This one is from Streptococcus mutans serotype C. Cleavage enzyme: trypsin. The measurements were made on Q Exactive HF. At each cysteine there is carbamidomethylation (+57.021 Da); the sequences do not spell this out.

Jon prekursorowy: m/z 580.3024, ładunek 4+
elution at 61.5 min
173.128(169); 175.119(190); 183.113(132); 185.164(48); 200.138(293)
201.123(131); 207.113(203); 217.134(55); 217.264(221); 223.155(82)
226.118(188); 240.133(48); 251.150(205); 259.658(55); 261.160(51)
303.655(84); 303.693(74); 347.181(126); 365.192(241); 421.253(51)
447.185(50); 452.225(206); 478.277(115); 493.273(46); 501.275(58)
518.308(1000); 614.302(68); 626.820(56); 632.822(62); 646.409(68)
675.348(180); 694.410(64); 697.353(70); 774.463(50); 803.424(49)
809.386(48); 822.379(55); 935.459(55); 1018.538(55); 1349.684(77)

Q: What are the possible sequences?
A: NLHLFTDKPSFDEQKPFVR (prob. 0.99)

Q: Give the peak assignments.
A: y1 at 175.119; a2 at 200.138; int LH-28 at 223.155; int LH at 251.150; y4^2+ at 259.658; int LF at 261.160; b3-18 at 347.181; b3 at 365.192; y3 at 421.253; int PSFD at 447.185; b4 at 478.277; y4 at 518.308; y10^2+ at 626.820; y5 at 646.409; y11^2+ at 675.348; y6 at 774.463; y8 at 1018.538; y11 at 1349.684

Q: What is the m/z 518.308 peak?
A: Ion: y4. m/z: 518.308. Corresponds to the last 4 residues (PFVR), charge 1+.

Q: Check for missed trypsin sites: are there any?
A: Count: 0.